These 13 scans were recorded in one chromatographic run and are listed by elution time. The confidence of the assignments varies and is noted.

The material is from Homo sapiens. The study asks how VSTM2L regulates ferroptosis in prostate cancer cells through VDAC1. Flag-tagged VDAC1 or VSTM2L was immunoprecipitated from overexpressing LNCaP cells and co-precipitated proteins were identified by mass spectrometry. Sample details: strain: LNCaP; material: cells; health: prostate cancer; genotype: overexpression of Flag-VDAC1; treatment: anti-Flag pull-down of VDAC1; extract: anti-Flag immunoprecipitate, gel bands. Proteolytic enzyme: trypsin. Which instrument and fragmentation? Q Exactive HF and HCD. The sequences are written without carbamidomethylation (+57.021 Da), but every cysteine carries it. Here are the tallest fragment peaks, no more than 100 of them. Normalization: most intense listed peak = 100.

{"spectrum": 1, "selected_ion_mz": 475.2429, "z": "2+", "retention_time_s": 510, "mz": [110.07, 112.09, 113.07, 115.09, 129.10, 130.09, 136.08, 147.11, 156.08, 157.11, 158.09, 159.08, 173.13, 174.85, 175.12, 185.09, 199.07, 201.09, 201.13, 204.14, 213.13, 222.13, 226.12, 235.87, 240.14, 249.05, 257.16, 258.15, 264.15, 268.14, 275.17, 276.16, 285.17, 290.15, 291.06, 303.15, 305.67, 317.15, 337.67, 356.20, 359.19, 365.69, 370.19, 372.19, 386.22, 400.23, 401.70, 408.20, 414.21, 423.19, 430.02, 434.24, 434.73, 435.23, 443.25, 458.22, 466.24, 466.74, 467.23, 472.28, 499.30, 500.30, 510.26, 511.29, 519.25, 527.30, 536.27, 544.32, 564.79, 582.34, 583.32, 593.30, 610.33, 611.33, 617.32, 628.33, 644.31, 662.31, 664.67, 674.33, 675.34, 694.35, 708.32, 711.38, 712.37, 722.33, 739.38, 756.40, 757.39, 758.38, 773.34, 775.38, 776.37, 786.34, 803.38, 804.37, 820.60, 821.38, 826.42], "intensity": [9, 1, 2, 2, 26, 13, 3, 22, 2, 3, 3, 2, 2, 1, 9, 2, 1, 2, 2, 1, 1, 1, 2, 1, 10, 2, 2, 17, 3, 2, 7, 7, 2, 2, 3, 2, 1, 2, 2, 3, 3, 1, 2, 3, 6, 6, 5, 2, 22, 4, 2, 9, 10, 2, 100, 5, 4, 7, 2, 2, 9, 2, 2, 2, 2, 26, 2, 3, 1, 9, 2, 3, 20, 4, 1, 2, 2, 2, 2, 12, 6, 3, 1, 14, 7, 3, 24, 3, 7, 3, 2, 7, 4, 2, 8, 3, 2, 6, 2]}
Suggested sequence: RQELM[Oxidation]EK
ID confidence: 0.99
Modified residues: oxidation on M5 | Protein's organism: Homo sapiens
Fragment assignments:
immonium R-NH3	112.09
y_1-H2O	129.10
y_1-NH3	130.09
y_1	147.11
y_2-H2O	258.15
b_4^2	264.15
b_2-NH3	268.14
y_2	276.16
b_2	285.17
b_5^2	337.67
y_3-CH4SO	359.19
a_3	386.22
b_3	414.21
y_3	423.19
precursor-CH4SO^2	443.25
precursor-H2O^2	466.24
precursor-NH3^2	466.74
b_4-NH3	510.26
y_4-NH3	519.25
b_4	527.30
y_4	536.27
b_5-CH4SO	610.33
b_5	674.33
b_6-CH4SO	739.38
y_6-H2O	775.38
b_6-NH3	786.34
b_6	803.38

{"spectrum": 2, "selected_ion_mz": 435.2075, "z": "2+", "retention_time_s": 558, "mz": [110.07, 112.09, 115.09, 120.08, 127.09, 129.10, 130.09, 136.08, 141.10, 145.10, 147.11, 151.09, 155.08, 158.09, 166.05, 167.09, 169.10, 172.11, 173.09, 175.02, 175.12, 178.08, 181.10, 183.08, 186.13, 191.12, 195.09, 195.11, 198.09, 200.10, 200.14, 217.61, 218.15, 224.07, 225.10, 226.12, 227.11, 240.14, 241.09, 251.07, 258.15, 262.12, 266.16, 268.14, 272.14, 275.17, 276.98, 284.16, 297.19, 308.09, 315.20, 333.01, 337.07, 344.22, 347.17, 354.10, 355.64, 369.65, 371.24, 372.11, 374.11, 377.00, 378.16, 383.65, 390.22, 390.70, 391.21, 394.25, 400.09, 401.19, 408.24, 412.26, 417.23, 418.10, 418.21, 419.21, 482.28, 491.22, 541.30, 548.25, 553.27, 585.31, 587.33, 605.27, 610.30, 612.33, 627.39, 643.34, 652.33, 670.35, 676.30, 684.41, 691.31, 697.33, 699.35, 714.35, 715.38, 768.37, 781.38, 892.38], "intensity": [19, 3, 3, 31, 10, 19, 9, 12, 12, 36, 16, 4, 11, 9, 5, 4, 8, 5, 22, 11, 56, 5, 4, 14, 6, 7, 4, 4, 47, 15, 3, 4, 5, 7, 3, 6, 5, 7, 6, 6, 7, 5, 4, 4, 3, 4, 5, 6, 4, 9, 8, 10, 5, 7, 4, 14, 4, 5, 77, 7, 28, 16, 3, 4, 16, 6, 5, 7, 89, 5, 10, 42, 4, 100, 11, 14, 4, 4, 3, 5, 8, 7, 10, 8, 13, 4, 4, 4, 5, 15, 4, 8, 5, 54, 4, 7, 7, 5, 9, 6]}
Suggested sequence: TASGYGGTR
ID confidence: 0.99
Modified residues: none | Protein's organism: Homo sapiens
Fragment assignments:
immonium R-NH3	112.09
immonium Y	136.08
a_2	145.10
b_2-H2O	155.08
y_1-NH3	158.09
b_2	173.09
y_1	175.12
y_4	390.22
y_5	553.27
y_6	610.30
y_7	697.33
y_8	768.37

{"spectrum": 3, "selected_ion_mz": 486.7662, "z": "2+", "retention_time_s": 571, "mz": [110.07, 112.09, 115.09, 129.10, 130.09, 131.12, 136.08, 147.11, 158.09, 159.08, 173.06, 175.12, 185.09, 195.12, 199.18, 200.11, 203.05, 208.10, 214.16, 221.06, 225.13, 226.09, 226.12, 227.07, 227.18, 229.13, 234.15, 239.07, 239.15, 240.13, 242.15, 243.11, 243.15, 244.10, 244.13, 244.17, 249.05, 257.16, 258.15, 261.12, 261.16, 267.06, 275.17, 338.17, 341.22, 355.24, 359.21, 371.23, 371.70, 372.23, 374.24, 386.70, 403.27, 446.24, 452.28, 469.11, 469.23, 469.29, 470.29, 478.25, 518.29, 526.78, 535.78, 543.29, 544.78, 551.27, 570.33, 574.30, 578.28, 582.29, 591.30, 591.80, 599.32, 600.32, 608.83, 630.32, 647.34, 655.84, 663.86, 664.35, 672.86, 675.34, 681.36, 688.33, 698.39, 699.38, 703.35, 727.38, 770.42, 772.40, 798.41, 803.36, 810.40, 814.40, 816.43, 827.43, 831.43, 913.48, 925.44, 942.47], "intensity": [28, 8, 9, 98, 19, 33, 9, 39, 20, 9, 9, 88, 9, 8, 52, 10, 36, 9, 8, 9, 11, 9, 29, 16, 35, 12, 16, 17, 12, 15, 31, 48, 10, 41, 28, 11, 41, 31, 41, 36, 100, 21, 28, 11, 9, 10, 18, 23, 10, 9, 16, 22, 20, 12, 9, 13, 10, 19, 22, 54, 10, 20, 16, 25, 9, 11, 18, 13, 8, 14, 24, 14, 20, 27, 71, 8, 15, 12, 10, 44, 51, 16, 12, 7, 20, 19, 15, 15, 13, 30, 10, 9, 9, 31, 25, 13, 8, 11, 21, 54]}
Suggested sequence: RLEAEQAR
ID confidence: 0.90
Modified residues: none | Protein's organism: Homo sapiens
Fragment assignments:
immonium R-NH3	112.09
y_1-NH3	158.09
y_1	175.12
y_2-NH3	229.13
precursor-NH3^2	478.25
y_5	574.30
b_5-NH3	582.29
b_5	599.32
y_6	703.35
b_6	727.38
a_7	770.42
b_7	798.41
y_7	816.43

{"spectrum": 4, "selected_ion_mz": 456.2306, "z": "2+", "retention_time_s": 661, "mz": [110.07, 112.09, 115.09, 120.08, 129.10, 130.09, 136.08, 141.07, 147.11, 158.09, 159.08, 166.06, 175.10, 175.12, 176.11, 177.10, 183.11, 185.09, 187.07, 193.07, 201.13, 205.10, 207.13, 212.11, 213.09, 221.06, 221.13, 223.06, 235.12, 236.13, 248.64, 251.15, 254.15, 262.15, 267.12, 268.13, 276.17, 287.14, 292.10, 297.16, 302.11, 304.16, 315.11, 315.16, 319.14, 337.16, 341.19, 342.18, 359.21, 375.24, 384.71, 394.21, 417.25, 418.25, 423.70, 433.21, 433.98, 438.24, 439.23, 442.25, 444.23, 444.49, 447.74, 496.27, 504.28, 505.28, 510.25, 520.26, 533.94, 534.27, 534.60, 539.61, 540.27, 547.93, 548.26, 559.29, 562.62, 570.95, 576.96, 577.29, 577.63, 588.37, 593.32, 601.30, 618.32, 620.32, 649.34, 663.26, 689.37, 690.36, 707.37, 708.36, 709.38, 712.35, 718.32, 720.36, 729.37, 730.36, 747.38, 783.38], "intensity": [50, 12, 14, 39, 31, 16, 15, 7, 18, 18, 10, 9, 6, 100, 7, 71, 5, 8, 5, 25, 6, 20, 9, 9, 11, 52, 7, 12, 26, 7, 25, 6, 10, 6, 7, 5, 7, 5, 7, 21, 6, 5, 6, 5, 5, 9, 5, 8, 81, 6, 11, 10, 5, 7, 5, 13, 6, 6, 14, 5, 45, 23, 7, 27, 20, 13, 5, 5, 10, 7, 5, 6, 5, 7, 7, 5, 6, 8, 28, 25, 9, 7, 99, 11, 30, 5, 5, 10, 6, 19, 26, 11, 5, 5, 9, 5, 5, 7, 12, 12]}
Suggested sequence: GFNPHPSR
ID confidence: 0.99
Modified residues: none | Protein's organism: Homo sapiens
Fragment assignments:
immonium H	110.07
immonium R-NH3	112.09
immonium F	120.08
y_1-NH3	158.09
y_1	175.12
a_2	177.10
internal PS	185.09
b_2	205.10
internal PH-CO	207.13
internal NP	212.11
internal PH	235.12
y_4^2	248.64
y_2	262.15
y_5^2	297.16
b_3-NH3	302.11
y_3-NH3	342.18
y_3	359.21
y_4	496.27
y_5	593.32
y_6	707.37

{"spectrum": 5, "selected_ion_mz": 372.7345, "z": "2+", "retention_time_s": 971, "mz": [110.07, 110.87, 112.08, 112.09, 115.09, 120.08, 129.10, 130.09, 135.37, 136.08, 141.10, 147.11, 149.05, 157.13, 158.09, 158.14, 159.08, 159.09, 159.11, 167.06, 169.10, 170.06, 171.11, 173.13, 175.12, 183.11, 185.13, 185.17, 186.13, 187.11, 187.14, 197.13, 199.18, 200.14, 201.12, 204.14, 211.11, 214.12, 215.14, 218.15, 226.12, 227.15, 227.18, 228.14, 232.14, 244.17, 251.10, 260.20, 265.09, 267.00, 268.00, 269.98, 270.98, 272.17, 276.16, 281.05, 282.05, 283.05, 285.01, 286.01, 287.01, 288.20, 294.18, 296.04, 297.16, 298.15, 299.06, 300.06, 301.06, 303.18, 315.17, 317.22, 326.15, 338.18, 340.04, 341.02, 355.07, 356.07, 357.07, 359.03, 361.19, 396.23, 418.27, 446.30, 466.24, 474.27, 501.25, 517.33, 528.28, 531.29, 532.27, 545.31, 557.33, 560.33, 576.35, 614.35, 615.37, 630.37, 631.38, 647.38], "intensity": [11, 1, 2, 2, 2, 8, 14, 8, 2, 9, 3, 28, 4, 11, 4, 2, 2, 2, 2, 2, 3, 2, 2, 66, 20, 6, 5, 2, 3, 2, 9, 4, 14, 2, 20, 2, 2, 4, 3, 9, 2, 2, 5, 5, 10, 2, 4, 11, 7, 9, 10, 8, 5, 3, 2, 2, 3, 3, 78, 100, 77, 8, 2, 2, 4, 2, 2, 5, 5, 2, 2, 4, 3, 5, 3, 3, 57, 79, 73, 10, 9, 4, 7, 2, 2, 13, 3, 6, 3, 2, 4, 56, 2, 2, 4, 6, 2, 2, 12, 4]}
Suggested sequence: INVTVAK
ID confidence: 0.90
Modified residues: none | Protein's organism: Homo sapiens
Fragment assignments:
y_1-H2O	129.10
y_1-NH3	130.09
y_1	147.11
a_2	200.14
y_2-NH3	201.12
b_2-NH3	211.11
y_2	218.15
b_2	228.14
y_3	317.22
y_4	418.27
y_5	517.33
y_6-NH3	614.35
y_6	631.38

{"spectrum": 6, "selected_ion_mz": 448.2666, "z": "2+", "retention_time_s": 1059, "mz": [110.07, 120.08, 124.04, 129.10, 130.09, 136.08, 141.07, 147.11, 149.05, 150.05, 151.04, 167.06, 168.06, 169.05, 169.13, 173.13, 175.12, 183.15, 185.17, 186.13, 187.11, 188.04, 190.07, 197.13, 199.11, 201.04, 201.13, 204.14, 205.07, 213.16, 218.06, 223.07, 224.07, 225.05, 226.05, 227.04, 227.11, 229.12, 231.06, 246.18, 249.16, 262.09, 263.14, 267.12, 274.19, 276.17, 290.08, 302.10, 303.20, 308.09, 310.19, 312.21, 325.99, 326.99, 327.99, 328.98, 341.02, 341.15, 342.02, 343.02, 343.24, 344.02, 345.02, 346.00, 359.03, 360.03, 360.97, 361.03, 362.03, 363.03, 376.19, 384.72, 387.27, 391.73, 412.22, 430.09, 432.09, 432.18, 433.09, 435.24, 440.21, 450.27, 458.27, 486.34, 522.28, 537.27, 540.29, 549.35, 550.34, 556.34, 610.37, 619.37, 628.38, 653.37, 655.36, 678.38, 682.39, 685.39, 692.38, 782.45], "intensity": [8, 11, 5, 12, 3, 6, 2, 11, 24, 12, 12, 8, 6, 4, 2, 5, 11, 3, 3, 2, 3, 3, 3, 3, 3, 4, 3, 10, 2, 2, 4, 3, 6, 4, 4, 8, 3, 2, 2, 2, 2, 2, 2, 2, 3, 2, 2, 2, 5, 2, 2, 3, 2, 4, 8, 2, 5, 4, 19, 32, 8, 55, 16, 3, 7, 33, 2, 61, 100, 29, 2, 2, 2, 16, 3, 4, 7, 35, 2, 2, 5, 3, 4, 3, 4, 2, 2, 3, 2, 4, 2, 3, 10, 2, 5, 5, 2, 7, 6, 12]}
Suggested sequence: IPENVPVK
ID confidence: 0.90
Modified residues: none | Protein's organism: Homo sapiens
Fragment assignments:
y_1-H2O	129.10
y_1-NH3	130.09
y_1	147.11
a_2	183.15
y_2	246.18
y_3	343.24
y_7^2	391.73
y_5	556.34
y_6	685.39
y_7	782.45

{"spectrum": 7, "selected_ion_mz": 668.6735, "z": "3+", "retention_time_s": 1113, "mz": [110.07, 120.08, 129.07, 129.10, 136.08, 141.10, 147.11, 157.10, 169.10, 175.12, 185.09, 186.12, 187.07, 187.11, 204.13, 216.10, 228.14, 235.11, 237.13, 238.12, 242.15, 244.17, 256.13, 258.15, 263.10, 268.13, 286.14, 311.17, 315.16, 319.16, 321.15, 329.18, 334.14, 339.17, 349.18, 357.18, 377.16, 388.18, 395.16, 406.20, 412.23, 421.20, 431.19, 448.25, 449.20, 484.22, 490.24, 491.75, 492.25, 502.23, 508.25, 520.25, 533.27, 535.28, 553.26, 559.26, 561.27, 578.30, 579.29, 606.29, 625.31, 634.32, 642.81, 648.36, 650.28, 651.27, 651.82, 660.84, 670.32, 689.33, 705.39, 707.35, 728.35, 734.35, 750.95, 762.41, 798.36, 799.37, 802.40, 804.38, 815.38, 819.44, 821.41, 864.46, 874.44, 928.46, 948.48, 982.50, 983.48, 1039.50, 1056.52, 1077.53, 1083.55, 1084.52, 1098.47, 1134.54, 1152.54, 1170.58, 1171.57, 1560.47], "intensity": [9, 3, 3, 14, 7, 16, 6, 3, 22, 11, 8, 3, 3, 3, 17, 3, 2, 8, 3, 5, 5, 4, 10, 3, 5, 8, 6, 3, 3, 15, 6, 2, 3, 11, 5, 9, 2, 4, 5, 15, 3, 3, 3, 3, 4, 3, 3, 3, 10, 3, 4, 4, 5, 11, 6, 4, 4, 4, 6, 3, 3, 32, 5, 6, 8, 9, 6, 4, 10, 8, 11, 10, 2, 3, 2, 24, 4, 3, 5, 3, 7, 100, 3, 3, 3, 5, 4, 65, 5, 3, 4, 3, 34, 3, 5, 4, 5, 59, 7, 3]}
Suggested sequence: EQHLAQLQQLQQM[Oxidation]HQK
ID confidence: 0.90
Modified residues: oxidation on M13 | Protein's organism: Homo sapiens
Fragment assignments:
immonium H	110.07
y_1	147.11
y_2-NH3	258.15
b_3-H2O	377.16
b_3	395.16
y_3	412.23
b_4-H2O	490.24
b_4	508.25
y_8-NH3^2	520.25
y_4	559.26
b_5-H2O	561.27
b_5	579.29
b_6-H2O	689.33
b_6	707.35
y_6-NH3	798.36
b_7-H2O	802.40
y_6	815.38
y_7-CH4SO	864.46
y_7	928.46
b_8	948.48
y_8-NH3	1039.50
y_8	1056.52

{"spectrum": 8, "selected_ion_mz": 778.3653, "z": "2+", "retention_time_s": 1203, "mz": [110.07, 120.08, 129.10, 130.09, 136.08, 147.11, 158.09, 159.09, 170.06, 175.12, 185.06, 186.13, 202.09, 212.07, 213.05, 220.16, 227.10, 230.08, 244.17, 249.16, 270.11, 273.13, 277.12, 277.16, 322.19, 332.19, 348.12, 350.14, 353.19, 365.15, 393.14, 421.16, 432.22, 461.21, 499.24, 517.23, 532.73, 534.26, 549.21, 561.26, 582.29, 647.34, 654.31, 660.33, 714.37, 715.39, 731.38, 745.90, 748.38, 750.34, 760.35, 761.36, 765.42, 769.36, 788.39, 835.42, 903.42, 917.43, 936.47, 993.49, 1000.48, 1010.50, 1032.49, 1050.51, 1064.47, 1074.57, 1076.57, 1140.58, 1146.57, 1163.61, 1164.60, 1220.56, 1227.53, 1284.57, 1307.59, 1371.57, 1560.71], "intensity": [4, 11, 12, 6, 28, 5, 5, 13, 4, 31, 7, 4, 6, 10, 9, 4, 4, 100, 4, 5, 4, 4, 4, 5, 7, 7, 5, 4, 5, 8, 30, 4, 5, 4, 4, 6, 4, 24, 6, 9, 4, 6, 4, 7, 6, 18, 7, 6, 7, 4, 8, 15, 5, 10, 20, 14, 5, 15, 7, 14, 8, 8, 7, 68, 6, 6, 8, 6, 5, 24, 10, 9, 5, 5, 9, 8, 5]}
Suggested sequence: DNYLGGTSTISDNAK
ID confidence: 0.99
Modified residues: none | Protein's organism: Homo sapiens
Fragment assignments:
y_1-H2O	129.10
y_1-NH3	130.09
immonium Y	136.08
y_1	147.11
a_2	202.09
b_2-H2O	212.07
b_2-NH3	213.05
b_2	230.08
internal YL-CO	249.16
internal YL	277.16
y_3	332.19
a_3	365.15
b_3	393.14
y_5-NH3	517.23
y_5	534.26
y_12^2	582.29
y_6	647.34
y_7	748.38
precursor-H2O^2	769.36
y_8	835.42
y_9	936.47
y_10	993.49
y_11-H2O	1032.49
y_11	1050.51
y_12-NH3	1146.57
y_12	1163.61
Looks chimeric with: WSGYM[Oxidation]EGAVEAGER, 2+, precursor 779.34. Ions: y_1 175.12, y_4 432.22, y_5 561.26, y_7 731.38, y_8 788.39, y_10 1064.47, y_11 1227.53

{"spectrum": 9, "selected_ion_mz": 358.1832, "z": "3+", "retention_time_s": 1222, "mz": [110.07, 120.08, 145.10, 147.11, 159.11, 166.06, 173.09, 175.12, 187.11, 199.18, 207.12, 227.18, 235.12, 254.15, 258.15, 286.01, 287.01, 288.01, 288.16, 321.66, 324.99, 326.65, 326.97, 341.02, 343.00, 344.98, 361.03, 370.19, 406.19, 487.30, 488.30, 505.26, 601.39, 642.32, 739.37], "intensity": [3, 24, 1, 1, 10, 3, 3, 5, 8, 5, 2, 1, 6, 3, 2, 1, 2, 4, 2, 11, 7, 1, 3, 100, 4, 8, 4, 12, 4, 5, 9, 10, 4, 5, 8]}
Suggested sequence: FSVPHVCAR
ID confidence: 0.99
Modified residues: only the fixed ones | Protein's organism: Homo sapiens
Fragment assignments:
immonium H	110.07
immonium F	120.08
y_1	175.12
y_5^2	321.66
y_6^2	370.19
y_3	406.19
y_4	505.26
y_5	642.32
y_6	739.37

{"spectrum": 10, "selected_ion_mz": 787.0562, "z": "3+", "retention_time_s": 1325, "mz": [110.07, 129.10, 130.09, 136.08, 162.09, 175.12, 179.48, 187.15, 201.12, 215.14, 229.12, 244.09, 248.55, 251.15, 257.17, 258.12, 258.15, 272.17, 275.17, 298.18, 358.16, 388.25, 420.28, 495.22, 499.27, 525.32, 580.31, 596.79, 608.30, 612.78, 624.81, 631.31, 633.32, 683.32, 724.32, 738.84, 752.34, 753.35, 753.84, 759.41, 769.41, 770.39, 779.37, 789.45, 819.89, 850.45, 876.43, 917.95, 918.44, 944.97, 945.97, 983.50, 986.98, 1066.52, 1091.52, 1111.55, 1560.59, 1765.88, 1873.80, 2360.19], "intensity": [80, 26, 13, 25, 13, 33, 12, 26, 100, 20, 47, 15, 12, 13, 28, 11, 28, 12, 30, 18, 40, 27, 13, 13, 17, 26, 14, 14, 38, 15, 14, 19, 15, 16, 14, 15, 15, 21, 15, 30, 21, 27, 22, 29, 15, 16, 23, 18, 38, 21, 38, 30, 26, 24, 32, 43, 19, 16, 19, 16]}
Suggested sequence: DIELHLESSSHQETLDHIQK
ID confidence: 0.99
Modified residues: none | Protein's organism: Homo sapiens
Fragment assignments:
immonium H	110.07
y_1-H2O	129.10
y_1-NH3	130.09
a_2	201.12
b_2	229.12
internal LH	251.15
y_2-NH3	258.15
y_2	275.17
b_3	358.16
y_3	388.25
y_4	525.32
b_5	608.30
y_10^2	624.81
b_13^2	753.35
y_14^2	819.89
y_15^2	876.43
y_16^2	944.97
y_8	983.50
b_10	1111.55

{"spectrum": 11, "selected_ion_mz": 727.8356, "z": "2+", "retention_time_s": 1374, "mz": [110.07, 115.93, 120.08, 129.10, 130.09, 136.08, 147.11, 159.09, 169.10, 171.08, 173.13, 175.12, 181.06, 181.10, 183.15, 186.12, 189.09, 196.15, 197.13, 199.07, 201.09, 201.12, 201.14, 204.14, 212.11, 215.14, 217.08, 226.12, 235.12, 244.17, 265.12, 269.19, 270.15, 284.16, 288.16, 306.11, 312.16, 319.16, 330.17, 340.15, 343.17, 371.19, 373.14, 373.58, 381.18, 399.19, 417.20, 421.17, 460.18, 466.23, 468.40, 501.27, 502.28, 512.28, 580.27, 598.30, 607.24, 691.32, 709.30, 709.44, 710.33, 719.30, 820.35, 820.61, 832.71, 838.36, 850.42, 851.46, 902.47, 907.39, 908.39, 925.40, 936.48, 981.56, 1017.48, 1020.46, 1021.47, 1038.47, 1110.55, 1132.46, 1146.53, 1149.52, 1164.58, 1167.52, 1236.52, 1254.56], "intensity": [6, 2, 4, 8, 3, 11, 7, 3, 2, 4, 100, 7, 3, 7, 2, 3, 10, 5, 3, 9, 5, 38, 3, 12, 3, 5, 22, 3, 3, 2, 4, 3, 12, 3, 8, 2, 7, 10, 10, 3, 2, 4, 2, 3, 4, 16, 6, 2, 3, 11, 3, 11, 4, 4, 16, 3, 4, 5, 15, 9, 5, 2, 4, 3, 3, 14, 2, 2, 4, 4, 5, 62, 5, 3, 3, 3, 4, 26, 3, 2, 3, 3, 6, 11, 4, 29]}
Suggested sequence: VTSERVENM[Oxidation]SMR
ID confidence: 0.30
Also possible: VTSERVENMSM[Oxidation]R (confidence 0.10)
Fragment assignments, assuming the first:
a_2	173.13
y_1	175.12
b_2	201.12
b_3-H2O	270.15
b_3	288.16
b_4-H2O	399.19
b_4	417.20
y_8-H2O	1020.46
y_8-NH3	1021.47
y_8	1038.47
b_10	1149.52
y_9	1167.52
y_10	1254.56

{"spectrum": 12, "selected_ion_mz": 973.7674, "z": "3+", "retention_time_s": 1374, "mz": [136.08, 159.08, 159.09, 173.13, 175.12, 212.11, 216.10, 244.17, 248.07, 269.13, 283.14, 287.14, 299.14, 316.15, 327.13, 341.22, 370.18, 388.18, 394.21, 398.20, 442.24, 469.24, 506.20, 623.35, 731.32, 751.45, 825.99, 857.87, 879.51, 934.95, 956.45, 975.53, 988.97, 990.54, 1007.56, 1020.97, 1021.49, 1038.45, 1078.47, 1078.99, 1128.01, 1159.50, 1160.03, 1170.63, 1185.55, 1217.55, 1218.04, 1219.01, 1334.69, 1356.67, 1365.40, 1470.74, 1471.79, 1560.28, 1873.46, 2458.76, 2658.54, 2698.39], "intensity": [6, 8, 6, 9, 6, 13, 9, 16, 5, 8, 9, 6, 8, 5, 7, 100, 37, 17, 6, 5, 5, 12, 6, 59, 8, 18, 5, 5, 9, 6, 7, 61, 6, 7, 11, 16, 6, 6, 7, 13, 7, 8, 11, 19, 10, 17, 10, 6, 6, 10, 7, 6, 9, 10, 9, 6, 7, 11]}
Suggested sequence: ASQSLDYDGDSYM[Oxidation]NWYQQKPGQPPK
ID confidence: 0.90
Modified residues: oxidation on M13
Fragment assignments:
immonium Y	136.08
b_2	159.08
immonium W	159.09
y_2	244.17
b_3-H2O	269.13
internal PGQ	283.14
b_3	287.14
internal SLD	316.15
y_3	341.22
b_5-H2O	469.24
y_6	623.35
y_7	751.45
y_8	879.51
y_9-NH3	990.54
y_9	1007.56
y_10	1170.63
y_12	1470.74

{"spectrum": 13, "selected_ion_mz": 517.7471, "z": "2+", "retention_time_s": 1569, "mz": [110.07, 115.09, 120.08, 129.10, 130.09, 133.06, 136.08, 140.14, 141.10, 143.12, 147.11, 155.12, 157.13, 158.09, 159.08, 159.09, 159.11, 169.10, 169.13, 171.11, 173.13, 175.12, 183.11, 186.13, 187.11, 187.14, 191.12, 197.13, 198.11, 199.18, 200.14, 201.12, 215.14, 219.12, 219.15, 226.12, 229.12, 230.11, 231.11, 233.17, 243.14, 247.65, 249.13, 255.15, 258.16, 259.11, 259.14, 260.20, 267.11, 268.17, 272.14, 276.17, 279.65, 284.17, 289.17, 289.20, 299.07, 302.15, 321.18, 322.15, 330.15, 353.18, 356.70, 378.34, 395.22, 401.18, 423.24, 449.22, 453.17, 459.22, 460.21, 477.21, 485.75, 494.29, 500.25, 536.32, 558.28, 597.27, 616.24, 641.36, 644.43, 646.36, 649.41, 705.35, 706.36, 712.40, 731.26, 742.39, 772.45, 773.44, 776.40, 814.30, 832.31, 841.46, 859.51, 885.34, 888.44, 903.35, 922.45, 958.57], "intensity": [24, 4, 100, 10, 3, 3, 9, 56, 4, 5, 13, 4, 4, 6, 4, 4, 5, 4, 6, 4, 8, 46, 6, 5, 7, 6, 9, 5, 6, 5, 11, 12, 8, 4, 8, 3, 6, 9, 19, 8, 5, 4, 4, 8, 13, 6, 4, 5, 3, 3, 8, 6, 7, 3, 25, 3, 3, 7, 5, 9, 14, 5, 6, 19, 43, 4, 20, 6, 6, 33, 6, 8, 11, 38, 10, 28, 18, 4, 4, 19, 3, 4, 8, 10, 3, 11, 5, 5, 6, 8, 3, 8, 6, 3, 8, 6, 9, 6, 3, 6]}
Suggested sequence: [Gln->pyro-Glu]-QFAFVHM[Oxidation]R
ID confidence: 0.99
Modified residues: cyclisation to pyroglutamate on the N-terminus and oxidation on M7 | Protein's organism: Homo sapiens
Fragment assignments:
immonium H	110.07
immonium F	120.08
y_1-NH3	158.09
y_1	175.12
a_2	231.11
y_4-CH4SO^2	247.65
y_2-CH4SO	258.16
b_2	259.11
y_4^2	279.65
a_3	302.15
y_5-CH4SO^2	321.18
y_2	322.15
b_3	330.15
y_5^2	353.18
y_3-CH4SO	395.22
a_4	449.22
y_3	459.22
b_4	477.21
precursor-CH4SO^2	485.75
y_4-CH4SO	494.29
y_4	558.28
y_5-CH4SO	641.36
y_5	705.35
y_6-CH4SO	712.40
y_6	776.40